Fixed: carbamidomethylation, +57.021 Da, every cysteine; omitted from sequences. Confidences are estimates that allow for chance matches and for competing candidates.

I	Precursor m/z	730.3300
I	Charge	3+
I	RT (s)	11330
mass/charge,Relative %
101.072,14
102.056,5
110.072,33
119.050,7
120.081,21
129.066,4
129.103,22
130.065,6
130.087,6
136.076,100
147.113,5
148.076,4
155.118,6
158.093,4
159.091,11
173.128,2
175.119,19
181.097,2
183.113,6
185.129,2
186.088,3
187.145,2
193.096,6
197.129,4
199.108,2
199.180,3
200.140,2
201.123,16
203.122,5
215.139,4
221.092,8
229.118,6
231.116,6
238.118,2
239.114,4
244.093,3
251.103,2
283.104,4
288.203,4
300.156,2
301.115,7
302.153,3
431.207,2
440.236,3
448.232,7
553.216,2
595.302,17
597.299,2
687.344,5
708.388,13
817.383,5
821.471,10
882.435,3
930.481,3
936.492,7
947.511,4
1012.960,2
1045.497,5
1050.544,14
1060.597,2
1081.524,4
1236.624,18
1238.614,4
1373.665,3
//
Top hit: YGQ[Deamidated]DYSTHWNDLLFCLR
Chance of being right: 75%
Other contenders: YGQDYSTHWNDLLFCLR with an M+1 precursor, probability 25%
Organism: Homo sapiens | Observed mass: 2187.968 Da
Identified fragments for the leading candidate: {"imm(H)": 110.072, "imm(F)": 120.081, "imm(Y)": 136.076, "y1-NH3": 158.093, "imm(W)": 159.091, "y1": 175.119, "a2": 193.096, "int(DL-CO)": 201.123, "b2": 221.092, "int(DL)": 229.118, "int(TH)": 239.114, "int(YS)": 251.103, "y2": 288.203, "y3-NH3": 431.207, "y3": 448.232, "int(HWND)": 553.216, "y4": 595.302, "y10^2": 687.344, "y5": 708.388, "y6": 821.471, "y7": 936.492, "y8": 1050.544, "y9": 1236.624, "y10": 1373.665}

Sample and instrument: The sample derives from Homo sapiens. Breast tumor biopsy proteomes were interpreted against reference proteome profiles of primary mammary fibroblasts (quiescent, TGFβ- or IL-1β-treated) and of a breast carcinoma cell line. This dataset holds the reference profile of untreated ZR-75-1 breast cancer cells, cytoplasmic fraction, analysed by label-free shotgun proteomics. Cultured ZR-75-1 cells fractionated into cytoplasmic fraction, proteins digested with trypsin, label-free LC-MS/MS on a Q Exactive; duplicate injections per sample. Sample conditions: strain: ZR-75-1; material: cultured breast cancer cells; health: breast carcinoma cell line; method: label-free LC-MS/MS, Q Exactive. Proteolysis: trypsin. Precursor fragmentation: HCD.